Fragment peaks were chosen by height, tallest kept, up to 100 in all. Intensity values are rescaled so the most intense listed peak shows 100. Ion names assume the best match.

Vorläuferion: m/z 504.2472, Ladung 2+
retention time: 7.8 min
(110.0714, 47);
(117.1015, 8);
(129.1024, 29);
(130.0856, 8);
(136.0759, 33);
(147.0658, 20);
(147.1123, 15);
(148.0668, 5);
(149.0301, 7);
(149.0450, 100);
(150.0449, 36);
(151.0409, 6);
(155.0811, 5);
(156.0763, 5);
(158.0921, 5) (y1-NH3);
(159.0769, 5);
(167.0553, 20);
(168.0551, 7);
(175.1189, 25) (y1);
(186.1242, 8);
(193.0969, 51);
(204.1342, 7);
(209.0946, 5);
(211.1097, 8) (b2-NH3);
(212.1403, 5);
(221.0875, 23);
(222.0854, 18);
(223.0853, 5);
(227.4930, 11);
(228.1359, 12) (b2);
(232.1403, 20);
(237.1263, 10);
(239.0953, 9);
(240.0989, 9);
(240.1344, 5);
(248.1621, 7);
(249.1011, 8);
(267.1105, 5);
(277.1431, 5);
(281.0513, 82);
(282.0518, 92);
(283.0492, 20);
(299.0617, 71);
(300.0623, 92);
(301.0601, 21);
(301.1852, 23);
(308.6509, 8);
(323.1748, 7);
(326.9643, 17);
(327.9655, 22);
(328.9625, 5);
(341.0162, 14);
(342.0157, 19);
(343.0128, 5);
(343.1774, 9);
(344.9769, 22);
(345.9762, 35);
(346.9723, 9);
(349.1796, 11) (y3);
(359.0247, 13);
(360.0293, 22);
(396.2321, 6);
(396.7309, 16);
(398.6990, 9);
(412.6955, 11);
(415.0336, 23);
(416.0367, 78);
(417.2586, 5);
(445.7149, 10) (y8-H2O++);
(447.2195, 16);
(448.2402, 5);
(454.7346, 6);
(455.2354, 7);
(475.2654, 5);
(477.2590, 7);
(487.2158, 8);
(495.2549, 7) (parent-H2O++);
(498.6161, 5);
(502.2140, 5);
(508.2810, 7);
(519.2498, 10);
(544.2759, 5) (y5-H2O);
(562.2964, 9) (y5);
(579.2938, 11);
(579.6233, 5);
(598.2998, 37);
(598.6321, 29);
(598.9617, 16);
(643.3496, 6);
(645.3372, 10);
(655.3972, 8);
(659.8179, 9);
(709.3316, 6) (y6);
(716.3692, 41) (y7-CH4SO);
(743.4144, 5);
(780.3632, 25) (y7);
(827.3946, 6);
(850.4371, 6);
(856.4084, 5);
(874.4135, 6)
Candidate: VQAM(ox)NVSSR
Confidence: highly likely, 90%
Modifications: oxidation on M4; Molecular formula: C39H70N14O15S; Mass error: -6.7 ppm; Intensity explained: 10%; Backbone bonds with an ion: 5 of 8; Species: Bos taurus; Residues whose order the peaks leave open: V1-Q2, N5-V6

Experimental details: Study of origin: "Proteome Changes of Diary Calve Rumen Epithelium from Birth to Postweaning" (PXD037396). Origin (species): Bos taurus. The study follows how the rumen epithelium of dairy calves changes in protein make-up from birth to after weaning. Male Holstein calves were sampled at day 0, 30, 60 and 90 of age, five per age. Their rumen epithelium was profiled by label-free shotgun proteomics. The sample: strain: Holstein; material: rumen epithelium. Digested with trypsin. Instrument and fragmentation method: Q Exactive HF, HCD.